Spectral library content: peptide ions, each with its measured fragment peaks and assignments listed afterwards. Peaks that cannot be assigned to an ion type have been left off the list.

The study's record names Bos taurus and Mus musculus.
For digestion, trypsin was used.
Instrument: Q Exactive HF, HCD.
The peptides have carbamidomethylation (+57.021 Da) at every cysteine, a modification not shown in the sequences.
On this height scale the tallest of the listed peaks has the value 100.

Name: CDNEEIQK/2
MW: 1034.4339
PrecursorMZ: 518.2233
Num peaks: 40
84.045 16 imm(E-H2O)
84.081 23 imm(K-NH3)
86.097 20 imm(L/I)
101.071 19 imm(Q)
101.108 5 imm(K)
102.055 9 imm(E)
129.102 56 y1-H2O
130.086 44 y1-NH3
133.043 100 a1
147.113 69 y1
241.083 4 int EE-H2O
242.150 14 int IQ
244.094 24 int NE
248.070 18 a2
257.160 40 y2-H2O
258.055 7 b2-H2O
258.144 77 y2-NH3
259.092 5 int EE
275.171 37 y2
276.064 38 b2
359.118 10 int DNE
371.192 5 int EIQ
372.098 8 b3-H2O
372.175 5 y6-NH3²⁺
373.081 16 b3-NH3
373.136 29 int NEE
388.256 35 y3
390.109 14 b3
488.165 9 int DNEE
499.293 8 y4-H2O
500.275 6 y4-NH3
502.123 10 b4-NH3
509.217 5 precursor-H2O²⁺
630.185 15 b5-H2O
631.169 15 b5-NH3
646.337 14 y5
648.194 10 b5
743.359 16 y6-NH3
760.389 25 y6
875.418 21 y7
Probability: 0.99